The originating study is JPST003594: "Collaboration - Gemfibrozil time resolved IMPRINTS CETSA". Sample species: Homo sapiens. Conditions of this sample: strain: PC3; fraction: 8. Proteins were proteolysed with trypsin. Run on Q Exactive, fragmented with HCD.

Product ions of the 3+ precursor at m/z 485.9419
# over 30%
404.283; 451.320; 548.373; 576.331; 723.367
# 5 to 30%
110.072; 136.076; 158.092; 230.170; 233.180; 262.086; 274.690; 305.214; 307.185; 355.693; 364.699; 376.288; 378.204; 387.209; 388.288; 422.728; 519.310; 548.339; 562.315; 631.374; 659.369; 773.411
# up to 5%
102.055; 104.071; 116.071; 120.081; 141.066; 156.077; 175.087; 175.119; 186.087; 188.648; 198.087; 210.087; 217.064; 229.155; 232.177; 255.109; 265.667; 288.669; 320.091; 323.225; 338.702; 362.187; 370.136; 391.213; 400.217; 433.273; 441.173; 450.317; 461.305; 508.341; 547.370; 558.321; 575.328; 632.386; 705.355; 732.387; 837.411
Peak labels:
  451.320 y(1) +K[TMTpro]
  548.373 y(2) +P
  274.690 y(2)++
  404.283 b(1) +[TMTpro]-V
  519.310 b(2) +D
  576.331 b(3) +G
  723.367 b(4) +M[Oxidation]
  837.411 b(5) +N
  558.321 b(3)-H2O
  659.369 b(4)-CH4SO
  705.355 b(4)-H2O
  773.411 b(5)-CH4SO
  376.288 a(1)
  548.339 a(3)
  158.092 int NA-CO
  186.087 int NA
  262.086 int M[Oxidation]N
  320.091 int DGM[Oxidation]
  305.214 cleaved tag
Ranked matches:
* [TMTpro]-VDGM[Oxidation]NAPK[TMTpro] - 0.99
PTMs: a TMTpro tag on the N-terminus, oxidation on M4 and a TMTpro tag on K8; Chemical formula: C50[13C]14H108N12[15N]4O19S; Calculated mass: 1454.8048 Da; Precursor error: -0.7 ppm; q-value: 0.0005; Protein match: Eukaryotic translation initiation factor 4B (EIF4B, P23588); Protein positions: 530-537; Taxon: Homo sapiens; Precursor neutral mass: 1454.804 Da; Residues whose order the peaks leave open: none